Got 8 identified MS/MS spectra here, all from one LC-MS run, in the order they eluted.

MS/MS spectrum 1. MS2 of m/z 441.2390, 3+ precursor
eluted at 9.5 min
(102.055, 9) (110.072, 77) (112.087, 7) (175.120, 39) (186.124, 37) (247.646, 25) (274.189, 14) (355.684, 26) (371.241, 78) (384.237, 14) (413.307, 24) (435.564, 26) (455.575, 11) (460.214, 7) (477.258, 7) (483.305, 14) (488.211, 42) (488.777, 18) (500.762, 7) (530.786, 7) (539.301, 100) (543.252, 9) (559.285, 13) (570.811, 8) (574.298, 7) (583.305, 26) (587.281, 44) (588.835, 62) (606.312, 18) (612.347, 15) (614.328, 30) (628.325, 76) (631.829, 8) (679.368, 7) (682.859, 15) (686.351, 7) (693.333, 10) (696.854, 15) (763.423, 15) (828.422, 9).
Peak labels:
102.055: E immonium
112.087: R-NH3 immonium
175.120: y(1)
247.646: y(3)²⁺
355.684: y(5)²⁺
384.237: b(4)
435.564: p-NH3³⁺
477.258: y(3)-NH3
483.305: b(5)
574.298: b(10)²⁺
583.305: y(10)²⁺
612.347: b(6)
693.333: y(5)-NH3
828.422: b(8)
Leading candidate: RAGVVESEYRR (confidence 0.99)
Chemical formula: C55H92N20O18
Error: +4.0 ppm
Stretches of unproven order: A2-V4, S7-E8, Y9-R10
Probably co-isolated: DRDTVVTGRPTGHPVR/4 at m/z 441.49, with y(2) 274.189, y(3) 371.241, b(4) 488.211, b(5) 587.281, b(6) 686.351, y(7) 763.423

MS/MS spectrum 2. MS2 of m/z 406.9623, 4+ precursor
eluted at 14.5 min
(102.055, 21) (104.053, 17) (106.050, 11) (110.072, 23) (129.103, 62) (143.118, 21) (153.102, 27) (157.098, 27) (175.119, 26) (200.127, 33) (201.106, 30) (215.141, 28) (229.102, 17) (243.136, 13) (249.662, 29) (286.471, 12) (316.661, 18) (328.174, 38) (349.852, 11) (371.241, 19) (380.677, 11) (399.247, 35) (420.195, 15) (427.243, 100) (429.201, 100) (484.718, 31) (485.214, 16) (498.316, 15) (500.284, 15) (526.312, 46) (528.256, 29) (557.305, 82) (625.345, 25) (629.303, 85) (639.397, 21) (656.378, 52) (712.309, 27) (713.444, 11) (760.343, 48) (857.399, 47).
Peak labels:
102.055: E immonium
104.053: M immonium
110.072: H immonium
175.119: y(1)
201.106: internal-PM-CO
215.141: internal-LE-CO
229.102: internal-PM
243.136: internal-LE
286.471: y(7)³⁺
328.174: b(3)
380.677: y(6)²⁺
399.247: a(4)
420.195: y(7)-H2O²⁺
427.243: b(4)
429.201: y(7)²⁺
484.718: y(8)-H2O²⁺
485.214: y(8)-NH3²⁺
498.316: a(5)
526.312: b(5)
528.256: y(4)
629.303: y(5)
639.397: b(6)
760.343: y(6)
857.399: y(7)
Leading candidate: GRNVVLEPMTSHER (confidence 0.99)
Chemical formula: C67H113N23O22S
Error: +3.1 ppm
Stretches of unproven order: G1-N3, S11-E13

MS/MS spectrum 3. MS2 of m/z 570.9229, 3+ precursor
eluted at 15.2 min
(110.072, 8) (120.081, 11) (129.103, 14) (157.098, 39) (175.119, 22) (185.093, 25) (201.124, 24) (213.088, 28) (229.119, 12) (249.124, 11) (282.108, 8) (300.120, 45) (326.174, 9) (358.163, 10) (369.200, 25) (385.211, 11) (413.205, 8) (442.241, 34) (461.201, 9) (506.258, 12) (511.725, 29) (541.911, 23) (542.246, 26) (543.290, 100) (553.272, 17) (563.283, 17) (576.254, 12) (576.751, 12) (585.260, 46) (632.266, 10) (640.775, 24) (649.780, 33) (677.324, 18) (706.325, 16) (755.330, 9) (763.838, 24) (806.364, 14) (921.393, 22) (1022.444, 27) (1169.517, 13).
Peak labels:
110.072: H immonium
120.081: F immonium
157.098: a(2)
175.119: y(1)
185.093: b(2)
282.108: b(3)-H2O
300.120: b(3)
326.174: internal-PDL
385.211: a(4)
413.205: b(4)
541.911: y(14)³⁺
542.246: y(14)³⁺ M+1
640.775: y(11)-H2O²⁺
649.780: y(11)²⁺
706.325: y(12)²⁺
755.330: y(13)-NH3²⁺
763.838: y(13)²⁺
Leading candidate: SPDLDFTDENGHAHR (confidence 0.90)
Chemical formula: C71H103N23O27
Error: +4.4 ppm
Stretches of unproven order: D5-H14

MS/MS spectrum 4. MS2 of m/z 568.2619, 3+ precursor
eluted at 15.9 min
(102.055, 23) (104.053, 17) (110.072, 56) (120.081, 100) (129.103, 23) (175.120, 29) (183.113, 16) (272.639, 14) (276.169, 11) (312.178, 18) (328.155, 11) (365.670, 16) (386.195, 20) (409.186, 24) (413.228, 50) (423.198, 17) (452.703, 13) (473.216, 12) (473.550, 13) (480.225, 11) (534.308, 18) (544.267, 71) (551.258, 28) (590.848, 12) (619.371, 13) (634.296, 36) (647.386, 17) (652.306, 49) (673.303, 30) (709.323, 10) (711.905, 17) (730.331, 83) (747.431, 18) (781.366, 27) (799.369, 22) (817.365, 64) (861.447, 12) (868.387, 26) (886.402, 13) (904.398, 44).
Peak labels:
102.055: E immonium
104.053: M immonium
110.072: H immonium
120.081: F immonium
175.120: y(1)
272.639: y(4)²⁺
312.178: y(2)
328.155: y(5)-H2O²⁺
365.670: y(6)²⁺
409.186: y(7)²⁺
413.228: y(3)
423.198: b(4)
452.703: y(8)²⁺
473.216: y(13)³⁺
473.550: y(13)³⁺ M+1
480.225: b(5)
544.267: y(4)
551.258: b(6)
634.296: b(7)-H2O
652.306: b(7)
673.303: y(5)
709.323: y(13)²⁺
730.331: y(6)
781.366: b(8)-H2O
799.369: b(8)
817.365: y(7)
868.387: b(9)-H2O
886.402: b(9)
904.398: y(8)
Leading candidate: DGIHGATFSSGEMTHR (confidence 0.99)
Chemical formula: C70H107N23O25S
Error: +6.4 ppm
Stretches of unproven order: D1-I3

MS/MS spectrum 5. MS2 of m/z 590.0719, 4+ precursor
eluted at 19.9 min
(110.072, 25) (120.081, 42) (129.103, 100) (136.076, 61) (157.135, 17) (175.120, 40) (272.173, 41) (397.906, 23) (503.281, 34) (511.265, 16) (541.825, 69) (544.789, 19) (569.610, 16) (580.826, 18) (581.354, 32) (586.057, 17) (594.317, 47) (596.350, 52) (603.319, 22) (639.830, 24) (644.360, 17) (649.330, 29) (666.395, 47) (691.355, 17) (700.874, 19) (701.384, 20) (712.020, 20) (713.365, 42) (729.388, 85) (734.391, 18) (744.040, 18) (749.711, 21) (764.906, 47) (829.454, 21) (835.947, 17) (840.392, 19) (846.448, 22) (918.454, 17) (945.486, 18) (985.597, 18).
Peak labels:
110.072: H immonium
136.076: Y immonium
175.120: y(1)
544.789: y(9)²⁺
594.317: y(10)²⁺
666.395: b(6)
700.874: y(13)²⁺
729.388: y(14)²⁺
764.906: y(15)²⁺
829.454: b(7)
846.448: y(16)²⁺
Leading candidate: AERPVIYAGGGVVYSGAHRELR (confidence 0.90)
Chemical formula: C104H165N33O30
Error: +7.8 ppm
Stretches of unproven order: A1-I6, G10-V12, Y14-L21

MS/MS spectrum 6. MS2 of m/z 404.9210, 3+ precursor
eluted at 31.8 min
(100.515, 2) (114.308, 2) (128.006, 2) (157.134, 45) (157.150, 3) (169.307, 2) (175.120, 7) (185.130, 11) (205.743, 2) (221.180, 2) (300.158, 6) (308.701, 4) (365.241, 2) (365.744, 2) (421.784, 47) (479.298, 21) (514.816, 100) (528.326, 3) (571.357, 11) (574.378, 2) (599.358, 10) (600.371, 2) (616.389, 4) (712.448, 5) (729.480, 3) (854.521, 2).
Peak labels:
157.134: a(2)
175.120: y(1)
185.130: b(2)
300.158: internal-LAD
308.701: y(5)²⁺
365.241: y(6)²⁺
421.784: y(7)²⁺
479.298: y(8)²⁺
514.816: y(9)²⁺
571.357: y(10)²⁺
599.358: y(5)-NH3
616.389: y(5)
712.448: y(6)-NH3
729.480: y(6)
Leading candidate: ALADLLTARLR (confidence 0.99)
Chemical formula: C53H97N17O15
Error: +5.1 ppm
Stretches of unproven order: T7-L10

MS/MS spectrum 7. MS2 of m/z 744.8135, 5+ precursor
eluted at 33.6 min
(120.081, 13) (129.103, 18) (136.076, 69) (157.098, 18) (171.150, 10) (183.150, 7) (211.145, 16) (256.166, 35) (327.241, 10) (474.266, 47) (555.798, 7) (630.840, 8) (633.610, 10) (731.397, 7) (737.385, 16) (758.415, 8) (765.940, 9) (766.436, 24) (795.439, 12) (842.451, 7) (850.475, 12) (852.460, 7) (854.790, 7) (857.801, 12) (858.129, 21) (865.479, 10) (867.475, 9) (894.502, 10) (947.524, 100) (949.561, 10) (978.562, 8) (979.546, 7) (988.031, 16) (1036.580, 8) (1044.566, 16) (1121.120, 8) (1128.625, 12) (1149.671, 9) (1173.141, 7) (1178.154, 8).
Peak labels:
120.081: F immonium
129.103: a(2)
136.076: Y immonium
157.098: b(2)
183.150: internal-LP-CO
211.145: internal-LP
256.166: b(3)
474.266: y(8)²⁺
555.798: y(9)²⁺
737.385: y(6)
758.415: b(15)-H2O²⁺
850.475: y(7)
857.801: y(24)³⁺
858.129: y(24)³⁺ M+1
947.524: y(8)
988.031: y(18)²⁺
1036.580: b(10)
1044.566: y(19)²⁺
1149.671: b(11)
1173.141: y(22)²⁺
Leading candidate: VGVVTTTLHQLPEGTVLGVRGPLGNNYPIEEFKGK (confidence 0.90)
Chemical formula: C168H271N45O50
Error: +7.1 ppm
Stretches of unproven order: V1-G2, V4-Q10, P12-E13, G14-V16, G18-N26, E30-K35

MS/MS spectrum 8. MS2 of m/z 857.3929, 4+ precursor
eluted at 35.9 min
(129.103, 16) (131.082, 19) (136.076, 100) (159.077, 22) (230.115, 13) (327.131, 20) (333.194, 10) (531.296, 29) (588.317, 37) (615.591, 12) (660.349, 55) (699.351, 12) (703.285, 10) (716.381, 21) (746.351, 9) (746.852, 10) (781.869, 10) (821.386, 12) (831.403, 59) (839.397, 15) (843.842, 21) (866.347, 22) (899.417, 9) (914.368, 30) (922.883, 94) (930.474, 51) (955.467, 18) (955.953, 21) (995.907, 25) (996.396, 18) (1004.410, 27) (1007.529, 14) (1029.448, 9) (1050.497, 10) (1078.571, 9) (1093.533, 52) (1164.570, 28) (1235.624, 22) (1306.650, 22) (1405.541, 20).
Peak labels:
129.103: y(1)-H2O
131.082: a(2)
136.076: Y immonium
159.077: b(2)
230.115: b(3)
327.131: internal-NPD
333.194: y(2)
531.296: y(4)
588.317: y(5)
699.351: y(6)-NH3
703.285: b(13)²⁺
716.381: y(6)
831.403: y(7)
866.347: b(16)²⁺
914.368: b(17)-NH3²⁺
922.883: b(17)²⁺
930.474: y(8)
995.907: b(18)-NH3²⁺
1004.410: b(18)²⁺
1029.448: b(10)
1093.533: y(9)
1164.570: y(10)
1235.624: y(11)
1306.650: y(12)
1405.541: b(13)
Leading candidate: SAAANAEHNYDM(ox)NPDNLYIAAAYVDQGPTWK (confidence 0.99)
Chemical formula: C150H216N40O51S
Error: +4.8 ppm
Stretches of unproven order: S1-A2, A4-Y10, D11-N13, P14-N16, P28-T29, W30-K31

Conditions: The analysed material came from Desulfofundulus sp. TPOSR. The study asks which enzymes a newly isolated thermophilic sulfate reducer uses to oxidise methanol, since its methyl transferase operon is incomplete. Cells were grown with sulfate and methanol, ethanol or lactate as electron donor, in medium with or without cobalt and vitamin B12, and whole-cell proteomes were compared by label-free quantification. The peptides come from proteins digested with trypsin. Recorded with HCD fragmentation (instrument: Orbitrap Exploris 480).